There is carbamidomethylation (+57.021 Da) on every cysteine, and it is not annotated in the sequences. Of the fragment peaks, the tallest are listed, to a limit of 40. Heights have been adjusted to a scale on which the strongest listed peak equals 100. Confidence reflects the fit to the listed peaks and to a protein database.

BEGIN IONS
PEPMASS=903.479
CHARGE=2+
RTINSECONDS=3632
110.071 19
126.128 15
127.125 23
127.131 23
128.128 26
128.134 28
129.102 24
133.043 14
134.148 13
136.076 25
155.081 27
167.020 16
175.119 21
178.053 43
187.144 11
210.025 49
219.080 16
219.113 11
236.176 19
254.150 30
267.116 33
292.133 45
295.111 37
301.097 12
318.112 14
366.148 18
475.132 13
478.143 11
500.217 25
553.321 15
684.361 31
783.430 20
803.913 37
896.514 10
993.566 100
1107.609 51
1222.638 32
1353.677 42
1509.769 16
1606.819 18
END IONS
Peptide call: KAPGVMDNPLVMHQLR (0.99)
Calculated monoisotopic mass: 1804.9440 Da; Backbone bonds with an ion: 11 of 15; Protein match: Myosin-6 (Myh6, Q02566); Residues: 681-696; Precursor neutral mass: 1804.943 Da; Order taken from the database: K1-A2, G4-V5, H13-L15
Assigned peaks: 175.119 [y1 +R]; 553.321 [y4 +HQL]; 684.361 [y5 +M]; 783.430 [y6 +V]; 896.514 [y7 +L]; 993.566 [y8 +P]; 1107.609 [y9 +N]; 1222.638 [y10 +D]; 1353.677 [y11 +M]; 1509.769 [y13 +GV]; 1606.819 [y14 +P]; 803.913 [y14++]; 254.150 [PGV internal]; 500.217 [PGVMD internal]; 110.071 [H immonium]

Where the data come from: Species listed for the study: Acyrthosiphon pisum and Mus musculus. Conditions of this sample: material: tissue membrane protein fraction (pooled TMT mix of six tissues); tmt channels: kidney, heart, brain, liver, brown adipose tissue, white adipose tissue (2 replicates each), tissue mixture; extract: SDC-ACE enriched de-palmitoylated peptides; method: TMTpro labelling, high pH RP fractionation, Orbitrap Exploris 480, HCD; fraction: high pH fraction 01. Proteolysis: trypsin. Tandem mass spectra were obtained by HCD.